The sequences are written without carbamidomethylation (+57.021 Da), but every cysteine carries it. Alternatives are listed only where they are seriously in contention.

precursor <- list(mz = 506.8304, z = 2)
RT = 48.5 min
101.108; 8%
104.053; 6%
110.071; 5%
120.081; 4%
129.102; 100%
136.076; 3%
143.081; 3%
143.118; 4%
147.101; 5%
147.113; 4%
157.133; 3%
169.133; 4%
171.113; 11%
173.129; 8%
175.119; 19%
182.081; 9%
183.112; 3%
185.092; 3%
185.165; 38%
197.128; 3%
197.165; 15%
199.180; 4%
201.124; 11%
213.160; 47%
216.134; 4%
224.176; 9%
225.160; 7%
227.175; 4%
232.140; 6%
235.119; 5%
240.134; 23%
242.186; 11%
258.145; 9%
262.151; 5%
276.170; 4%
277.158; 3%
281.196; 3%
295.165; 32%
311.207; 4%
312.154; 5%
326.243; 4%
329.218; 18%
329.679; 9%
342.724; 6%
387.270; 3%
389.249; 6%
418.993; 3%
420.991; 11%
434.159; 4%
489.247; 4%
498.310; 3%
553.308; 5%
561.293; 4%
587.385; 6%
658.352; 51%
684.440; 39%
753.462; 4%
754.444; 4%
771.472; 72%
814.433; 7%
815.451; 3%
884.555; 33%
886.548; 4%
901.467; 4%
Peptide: KLSPSLLVR
ID confidence: 50%
Alternatives: KLSPSLIVR (confidence 50%)
Mass alone cannot separate the I and L versions.
Precursor neutral mass: 1011.646 Da
Assigned peaks, assuming the first:
101.108; 8% <a1>
104.053; 6% <none>
110.071; 5% <none>
120.081; 4% <none>
129.102; 100% <none>
136.076; 3% <none>
143.081; 3% <none>
143.118; 4% <none>
147.101; 5% <none>
147.113; 4% <none>
157.133; 3% <none>
169.133; 4% <none>
171.113; 11% <none>
173.129; 8% <none>
175.119; 19% <y1>
182.081; 9% <none>
183.112; 3% <none>
185.092; 3% <none>
185.165; 38% <none>
197.128; 3% <none>
197.165; 15% <none>
199.180; 4% <none>
201.124; 11% <none>
213.160; 47% <none>
216.134; 4% <none>
224.176; 9% <b2-18>
225.160; 7% <b2-17>
227.175; 4% <none>
232.140; 6% <none>
235.119; 5% <none>
240.134; 23% <none>
242.186; 11% <b2>
258.145; 9% <none>
262.151; 5% <none>
276.170; 4% <none>
277.158; 3% <none>
281.196; 3% <none>
295.165; 32% <none>
311.207; 4% <b3-18>
312.154; 5% <none>
326.243; 4% <internal LLV>
329.218; 18% <b3>
329.679; 9% <none>
342.724; 6% <y6(2+)>
387.270; 3% <y3>
389.249; 6% <none>
418.993; 3% <none>
420.991; 11% <none>
434.159; 4% <none>
489.247; 4% <none>
498.310; 3% <p-17(2+)>
553.308; 5% <none>
561.293; 4% <none>
587.385; 6% <y5>
658.352; 51% <none>
684.440; 39% <y6>
753.462; 4% <y7-18>
754.444; 4% <y7-17>
771.472; 72% <y7>
814.433; 7% <none>
815.451; 3% <none>
884.555; 33% <y8>
886.548; 4% <none>
901.467; 4% <none>

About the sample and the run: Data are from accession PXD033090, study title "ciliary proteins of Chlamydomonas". The analysed material came from Chlamydomonas reinhardtii. The sample: strain: 21gr (CC-1690, mt+); genotype: wild type; material: cilia. Peptides were produced with trypsin as the protease. Setup: Q Exactive HF, HCD.